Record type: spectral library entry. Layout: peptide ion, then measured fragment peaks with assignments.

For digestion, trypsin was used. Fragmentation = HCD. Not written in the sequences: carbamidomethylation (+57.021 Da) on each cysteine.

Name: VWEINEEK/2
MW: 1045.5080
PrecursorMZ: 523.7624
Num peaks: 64
74.061 47
84.045 267 immonium E-H2O
84.082 192 immonium K-NH3
86.097 999 immonium L/I
87.056 60 immonium N
99.092 50
101.072 248
102.056 188 immonium E
104.053 144
110.072 561
120.081 303
127.087 603
129.066 67
129.103 235 y1-H2O
130.065 54
130.087 138 y1-NH3
131.082 79
132.081 114
136.076 356
147.113 241 y1
159.077 59
159.092 193 immonium W
169.134 51
170.060 95
175.119 160
185.165 320
187.087 193
197.129 225
207.113 57
213.160 245
215.140 49
219.150 82
223.156 182
225.124 51
234.144 59
235.107 54
242.151 54
244.093 104
247.144 63
251.103 436
251.149 116
258.163 224 a2
276.154 98 y2
286.156 133 b2
294.148 78
316.129 64
321.178 90
339.167 55
351.203 58
387.189 51 y3-H2O
465.714 62 y7-NH3^2
519.241 127 y4
587.290 311
632.326 166 y5
654.349 63
686.356 50
695.336 93
743.362 94 y6-H2O
761.367 342 y6
769.371 97
794.419 122
833.427 205
907.495 99
947.450 124 y7
How sure: 99%